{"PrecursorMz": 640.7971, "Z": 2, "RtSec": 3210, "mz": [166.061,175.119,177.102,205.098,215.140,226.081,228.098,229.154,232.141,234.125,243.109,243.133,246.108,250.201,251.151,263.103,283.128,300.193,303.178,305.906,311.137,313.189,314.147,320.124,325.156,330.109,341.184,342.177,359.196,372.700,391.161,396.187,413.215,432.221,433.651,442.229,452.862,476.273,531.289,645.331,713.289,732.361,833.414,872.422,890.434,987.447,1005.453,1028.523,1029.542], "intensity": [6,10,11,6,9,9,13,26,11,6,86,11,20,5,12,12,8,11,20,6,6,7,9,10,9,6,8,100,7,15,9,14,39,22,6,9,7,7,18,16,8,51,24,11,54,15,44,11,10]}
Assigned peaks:
175.119 → y1+
228.098 → internal GTS-H2O
232.141 → y2+
246.108 → internal GTS
303.178 → y3+
320.124 → internal GFD
391.161 → b4+
432.221 → y4+
531.289 → y5+
645.331 → y6+
732.361 → y7+
833.414 → y8+
872.422 → y9-H2O+
890.434 → y9+
987.447 → y10-H2O+
1005.453 → y10+
Proposed peptide: AGFDGTSNVEAGR (0.99)
Molecular formula: C52H81N17O21
Share of listed intensity explained: 41%
Bond coverage: 10 of 12
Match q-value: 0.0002
Precursor neutral mass: 1279.580 Da
Order taken from the database: A1-F3

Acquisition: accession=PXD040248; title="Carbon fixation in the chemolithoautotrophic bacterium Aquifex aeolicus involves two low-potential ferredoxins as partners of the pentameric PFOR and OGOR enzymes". Species of origin: Aquifex aeolicus. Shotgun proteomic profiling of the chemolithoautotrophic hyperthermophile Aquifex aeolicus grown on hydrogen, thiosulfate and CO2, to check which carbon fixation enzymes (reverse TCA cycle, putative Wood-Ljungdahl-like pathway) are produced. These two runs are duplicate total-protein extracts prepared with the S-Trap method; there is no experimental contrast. Proteolytic enzyme: trypsin. Mass spectrometer: Q Exactive. Fragmentation method: HCD.